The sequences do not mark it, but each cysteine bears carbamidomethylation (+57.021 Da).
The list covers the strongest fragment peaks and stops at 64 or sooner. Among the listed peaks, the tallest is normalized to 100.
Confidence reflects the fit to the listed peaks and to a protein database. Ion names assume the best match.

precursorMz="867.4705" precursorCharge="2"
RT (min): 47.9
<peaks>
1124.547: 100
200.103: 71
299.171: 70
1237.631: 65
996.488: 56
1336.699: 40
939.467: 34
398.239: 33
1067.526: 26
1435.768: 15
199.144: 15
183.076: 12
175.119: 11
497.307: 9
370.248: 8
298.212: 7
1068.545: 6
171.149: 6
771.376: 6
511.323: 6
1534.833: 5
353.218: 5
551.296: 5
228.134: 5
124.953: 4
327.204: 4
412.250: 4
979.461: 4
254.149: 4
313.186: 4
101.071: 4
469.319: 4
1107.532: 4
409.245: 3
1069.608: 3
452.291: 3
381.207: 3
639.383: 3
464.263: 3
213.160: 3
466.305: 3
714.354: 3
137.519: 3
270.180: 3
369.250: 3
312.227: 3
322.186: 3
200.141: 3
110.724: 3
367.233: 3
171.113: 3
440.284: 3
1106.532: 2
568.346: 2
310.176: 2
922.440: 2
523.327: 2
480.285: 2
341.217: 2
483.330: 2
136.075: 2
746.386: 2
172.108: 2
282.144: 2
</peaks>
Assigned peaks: 175.119 = y1 +R, 322.186 = y2 +F, 464.263 = y4 +AA, 551.296 = y5 +S, 714.354 = y6 +Y, 771.376 = y7 +G, 939.467 = y9 +PA, 996.488 = y10 +G, 1067.526 = y11 +A, 1124.547 = y12 +G, 1237.631 = y13 +L, 1336.699 = y14 +V, 1435.768 = y15 +V, 1534.833 = y16 +V, 200.103 = b2 +AQ, 299.171 = b3 +V, 398.239 = b4 +V, 497.307 = b5 +V, 922.440 = y9-NH3, 979.461 = y10-NH3, 1106.532 = y12-H2O, 183.076 = b2-NH3, 282.144 = b3-NH3, 480.285 = b5-NH3, 172.108 = a2, 171.113 = internal-LG, 171.149 = internal-VV-CO, 199.144 = internal-VV, 200.141 = internal-QV-CO, 213.160 = internal-VL, 228.134 = internal-QV, 270.180 = internal-VLG, 298.212 = internal-VVV, 312.227 = internal-VVL, 327.204 = internal-QVV, 341.217 = internal-VLGA, 369.250 = internal-VVLG, 101.071 = imm Q, 136.075 = imm Y
Proposed peptides: {"AQVVVLGAGPAGYSAAFR": "99%"}
Mods: none; Molecular formula: C79H124N22O22; Calculated monoisotopic mass: 1732.9261 Da; Precursor error: +0.2 ppm; Cleavages seen: 14 of 17; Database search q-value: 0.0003; Species: Vibrio anguillarum; Observed mass: 1732.926 Da; Order not fixed by the main ion series: A1-Q2, P10-A11

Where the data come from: Organisms in this study: Vibrio anguillarum and Elsinorevirus NO16. Sample conditions: strain: NO16; material: purified virions; extract: S-Trap trypsin digestion; genome: MH730557. enzyme=trypsin. Fragmentation by HCD; spectra measured on Orbitrap Exploris 240.